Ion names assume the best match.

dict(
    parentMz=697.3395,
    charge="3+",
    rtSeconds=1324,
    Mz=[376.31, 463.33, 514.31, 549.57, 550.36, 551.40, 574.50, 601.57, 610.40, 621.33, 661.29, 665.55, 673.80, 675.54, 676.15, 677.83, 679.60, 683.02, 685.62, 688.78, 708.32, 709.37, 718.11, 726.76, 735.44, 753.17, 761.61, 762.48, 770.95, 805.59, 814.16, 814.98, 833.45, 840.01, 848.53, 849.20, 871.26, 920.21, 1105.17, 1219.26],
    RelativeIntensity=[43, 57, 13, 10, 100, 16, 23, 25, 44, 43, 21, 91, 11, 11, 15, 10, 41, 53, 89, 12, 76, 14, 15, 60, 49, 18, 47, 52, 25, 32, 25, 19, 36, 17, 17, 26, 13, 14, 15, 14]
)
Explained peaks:
y1	376.31
y2	463.33
y3	550.36
y4	621.33
y5	708.32
y6	871.26
b4	574.50
b5	661.29
b7	833.45
b8	920.21
b11(2+)	610.40
b13(2+)	735.44
b14(2+)	770.95
y11-H2O(2+)	677.83
b11-H2O(2+)	601.57
b12-H2O(2+)	683.02
b15-H2O(2+)	805.59
y3+i	551.40
y5+i	709.37
Candidate sequences:
  [TMT6plex]-EGSASGDSGQNYSASSK[TMT6plex] (confidence 0.99)
PTMs: a TMT 6/10/11-plex tag on the N-terminus and a TMT 6/10/11-plex tag on K17
Chemical formula: C79[13C]8H138N22[15N]2O35
Monoisotopic mass: 2088.9966 Da
Bond coverage: 10 of 16
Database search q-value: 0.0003
Protein's organism: Homo sapiens
Measured neutral mass: 2088.997 Da

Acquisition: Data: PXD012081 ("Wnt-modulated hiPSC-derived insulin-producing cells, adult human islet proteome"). The biological material was derived from Homo sapiens. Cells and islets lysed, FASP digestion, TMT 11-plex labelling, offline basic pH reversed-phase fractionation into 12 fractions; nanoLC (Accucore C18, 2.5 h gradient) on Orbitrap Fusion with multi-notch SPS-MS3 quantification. The sample: run type: fraction series; material: hiPSC-derived pancreatic endocrine cells and adult pancreatic islets (mixed in TMT pool); extract: basic pH reversed-phase peptide fraction. Protease: trypsin. Data were collected with CID fragmentation on Orbitrap Fusion. Fragments were measured at unit resolution, so match them within 0.5 m/z.